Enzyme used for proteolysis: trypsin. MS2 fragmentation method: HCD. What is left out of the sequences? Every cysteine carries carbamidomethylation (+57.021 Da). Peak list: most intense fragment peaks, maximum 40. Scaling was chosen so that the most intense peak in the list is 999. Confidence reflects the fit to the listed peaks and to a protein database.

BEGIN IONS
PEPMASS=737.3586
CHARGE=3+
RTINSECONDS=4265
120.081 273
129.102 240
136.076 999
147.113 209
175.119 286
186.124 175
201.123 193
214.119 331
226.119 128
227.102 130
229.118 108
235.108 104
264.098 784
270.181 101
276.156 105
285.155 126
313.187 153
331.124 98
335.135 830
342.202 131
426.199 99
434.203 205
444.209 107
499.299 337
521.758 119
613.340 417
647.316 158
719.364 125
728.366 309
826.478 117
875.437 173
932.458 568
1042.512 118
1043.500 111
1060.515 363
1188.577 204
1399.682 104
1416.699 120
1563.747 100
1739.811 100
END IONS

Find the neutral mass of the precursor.
2209.054 Da, where the mass equals 3 times (m/z − 1.00728).

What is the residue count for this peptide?
Residue count: 19.

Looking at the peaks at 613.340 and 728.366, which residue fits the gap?
For a gap of 115.026, the match is aspartate (D), with residue mass 115.027.

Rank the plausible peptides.
* (carb)-GYAVNVFDIQQGFDNPQVR (99%)

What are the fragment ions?
175.119	y1
499.299	y4
613.340	y5
728.366	y6
875.437	y7
932.458	y8
1060.515	y9
1188.577	y10
1416.699	y12
1563.747	y13
264.098	b2
335.135	b3
434.203	b4
647.316	b6
1042.512	y9-H2O
1043.500	y9-NH3
521.758	y9-H2O 2+
186.124	int. VN-CO
201.123	int. DI-CO
214.119	int. VN
226.119	int. PQ
229.118	int. DI
235.108	int. YA
285.155	int. AVN
313.187	int. VNV
120.081	F immonium
136.076	Y immonium

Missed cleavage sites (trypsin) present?
None were missed.

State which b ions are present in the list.
b2, b3, b4 and b6.

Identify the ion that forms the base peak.
m/z 136.076 represents Y immonium, namely the immonium ion of tyrosine.